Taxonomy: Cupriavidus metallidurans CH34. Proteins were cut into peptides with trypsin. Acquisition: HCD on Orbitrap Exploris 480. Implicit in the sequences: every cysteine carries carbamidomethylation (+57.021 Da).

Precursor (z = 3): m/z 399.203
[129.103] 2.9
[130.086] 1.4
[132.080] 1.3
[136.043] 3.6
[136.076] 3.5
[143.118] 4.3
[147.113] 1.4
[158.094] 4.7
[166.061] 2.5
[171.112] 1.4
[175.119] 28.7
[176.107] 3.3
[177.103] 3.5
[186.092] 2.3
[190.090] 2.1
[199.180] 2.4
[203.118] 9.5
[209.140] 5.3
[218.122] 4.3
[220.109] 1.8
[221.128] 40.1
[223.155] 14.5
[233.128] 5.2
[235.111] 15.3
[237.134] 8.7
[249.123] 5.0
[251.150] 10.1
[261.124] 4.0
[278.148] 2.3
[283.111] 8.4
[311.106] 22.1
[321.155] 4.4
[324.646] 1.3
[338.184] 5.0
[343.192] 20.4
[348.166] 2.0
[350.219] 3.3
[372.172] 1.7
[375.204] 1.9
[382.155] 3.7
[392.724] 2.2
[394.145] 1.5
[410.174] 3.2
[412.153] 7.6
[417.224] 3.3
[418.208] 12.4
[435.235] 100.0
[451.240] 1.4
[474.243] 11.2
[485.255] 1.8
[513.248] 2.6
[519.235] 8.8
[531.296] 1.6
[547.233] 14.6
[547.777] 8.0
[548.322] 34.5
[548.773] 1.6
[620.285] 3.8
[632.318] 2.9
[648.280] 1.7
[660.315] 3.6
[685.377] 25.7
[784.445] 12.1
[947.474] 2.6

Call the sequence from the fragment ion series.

For precursor m/z 399.203 and charge 3+: neutral mass 1194.587 Da.

y-ion series, C-terminus onward, starting at 19.018 (water plus a proton):
y1 175.119: +156.101 = R
y2 338.184: +163.065 = Y
y3 435.235: +97.051 = P
y4 548.322: +113.087 = L/I
y5 685.377: +137.055 = H
y6 784.445: +99.068 = V
y7 947.474: +163.029 = M(+31.99)
Between the last y ion and the whole peptide (MH+): 248.12 = a gap consistent with F + T

From the N-terminus, the b series, with one proton (1.007) as its origin:
b2 249.123: +248.116 = a gap consistent with F + T
b3 412.153: +163.030 = M(+31.99)
b5 648.280: +236.127 = a gap consistent with H + V

What the steps support is {248.116}M(diox)VHLPYR; they leave the rest open. L = Leu or Ile.

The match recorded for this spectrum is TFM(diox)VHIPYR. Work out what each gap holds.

248.116 Da is TF, whose residues add up to 248.116.
Calculated mass 1194.586 Da; observed 1194.587 Da.

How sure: fairly high, 90%
Peak annotations:
m/z 136.08: Imm-Y
m/z 158.09: y1-NH3
m/z 175.12: y1
m/z 209.14: internal VH-CO
m/z 218.12: y3++
m/z 221.13: a2
m/z 223.16: internal HI-CO
m/z 233.13: internal PY-CO
m/z 237.13: internal VH
m/z 249.12: b2
m/z 251.15: internal HI
m/z 261.12: internal PY
m/z 283.11: internal FM(diox)-CO
m/z 311.11: internal FM(diox)
m/z 321.16: y2-NH3
m/z 324.65: b5++
m/z 338.18: y2
m/z 343.19: y5++
m/z 350.22: internal VHI
m/z 392.72: y6++
m/z 394.15: b3-H2O
m/z 410.17: internal FM(diox)V
m/z 412.15: b3
m/z 417.22: y3-H2O
m/z 418.21: y3-NH3
m/z 435.24: y3
m/z 474.24: y7++
m/z 513.25: internal M(diox)VHI
m/z 531.30: y4-NH3
m/z 547.23: internal FM(diox)VH
m/z 547.78: y8++
m/z 548.32: y4
m/z 620.29: a5
m/z 648.28: b5
m/z 685.38: y5
m/z 784.45: y6
m/z 947.47: y7